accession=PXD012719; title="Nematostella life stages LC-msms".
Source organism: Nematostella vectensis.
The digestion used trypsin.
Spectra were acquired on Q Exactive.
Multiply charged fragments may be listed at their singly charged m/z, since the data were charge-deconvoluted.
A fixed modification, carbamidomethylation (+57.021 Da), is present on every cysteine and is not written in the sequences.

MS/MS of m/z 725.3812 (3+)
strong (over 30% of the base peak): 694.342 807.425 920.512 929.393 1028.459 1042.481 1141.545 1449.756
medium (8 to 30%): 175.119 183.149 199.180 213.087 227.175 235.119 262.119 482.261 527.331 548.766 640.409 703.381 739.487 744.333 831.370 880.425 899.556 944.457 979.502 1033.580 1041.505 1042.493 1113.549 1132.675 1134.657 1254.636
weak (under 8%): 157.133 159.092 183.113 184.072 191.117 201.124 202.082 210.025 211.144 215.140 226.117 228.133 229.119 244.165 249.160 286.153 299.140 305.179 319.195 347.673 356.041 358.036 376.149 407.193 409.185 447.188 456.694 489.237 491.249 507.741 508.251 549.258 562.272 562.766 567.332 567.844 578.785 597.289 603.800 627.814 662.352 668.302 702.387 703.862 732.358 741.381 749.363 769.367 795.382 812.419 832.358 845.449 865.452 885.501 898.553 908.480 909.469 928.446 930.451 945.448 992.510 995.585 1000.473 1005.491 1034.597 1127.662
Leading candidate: LPTAHTCFNVLLLPDYATK (confident, 99%)
Theoretical neutral mass: 2173.1242 Da | Mass error: -1.1 ppm | Explained intensity: 42% | Bond coverage: 10 of 18 | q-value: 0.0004 | Protein match: Ubiquitin-protein ligase E3A (NEMVEDRAFT_v1g243312, A7S732) | Species: Nematostella vectensis | Neutral mass: 2173.122 Da
Labelled peaks: {"183.149": "a2", "211.144": "b2", "319.195": "y3", "347.673": "y6++", "376.149": "internal PDY", "447.188": "internal PDYA", "482.261": "y4", "489.237": "internal LPDY", "508.251": "internal PTAHT", "562.272": "b10-H2O++", "562.766": "b10-NH3++", "597.289": "y5", "627.814": "b11++", "694.342": "y6", "807.425": "y7", "920.512": "y8", "928.446": "b8", "1033.580": "y9", "1042.481": "b9", "1113.549": "a10", "1132.675": "y10", "1141.545": "b10", "1254.636": "b11"}